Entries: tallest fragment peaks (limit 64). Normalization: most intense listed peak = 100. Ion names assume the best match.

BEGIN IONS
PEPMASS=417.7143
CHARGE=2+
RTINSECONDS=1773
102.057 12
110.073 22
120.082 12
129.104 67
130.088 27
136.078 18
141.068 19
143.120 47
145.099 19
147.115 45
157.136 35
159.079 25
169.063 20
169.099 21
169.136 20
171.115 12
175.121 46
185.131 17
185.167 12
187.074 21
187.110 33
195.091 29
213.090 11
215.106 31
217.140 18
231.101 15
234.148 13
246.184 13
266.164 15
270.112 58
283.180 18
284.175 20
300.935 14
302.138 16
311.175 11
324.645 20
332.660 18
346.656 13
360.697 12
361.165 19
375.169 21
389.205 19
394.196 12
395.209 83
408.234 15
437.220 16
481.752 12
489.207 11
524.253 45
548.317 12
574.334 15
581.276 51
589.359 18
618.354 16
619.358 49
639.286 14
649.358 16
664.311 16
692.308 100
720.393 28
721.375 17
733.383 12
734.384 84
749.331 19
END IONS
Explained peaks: y1 +R (175.121); y3 +GY (395.209); y4 +E (524.253); y5 +G (581.276); y6 +T(-h2o) (664.311); y6(2+) (332.660); y7(2+) +L (389.205); b2 +GL (171.115); b4 +T(-h2o)G (311.175); a2 (143.120); a4 (283.180); internal-T(-h2o)GE (270.112); Imm-E (102.057); Imm-Y (136.078)
Interpretation: GLT(-h2o)GEGYR [good]
PTMs: dehydration on T3; Error: +13.0 ppm; Share of listed intensity explained: 28%; Bond coverage: 6 of 7; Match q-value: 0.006; Observed mass: 833.414 Da; Residues whose order the peaks leave open: G6-Y7

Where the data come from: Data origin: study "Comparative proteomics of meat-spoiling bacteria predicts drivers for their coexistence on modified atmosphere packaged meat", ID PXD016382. Experimental condition: material: bacterial cells; medium: meat simulation medium; time: exponential growth phase. Protease: trypsin. The spectra come from Q Exactive HF-X, and fragmentation was by HCD.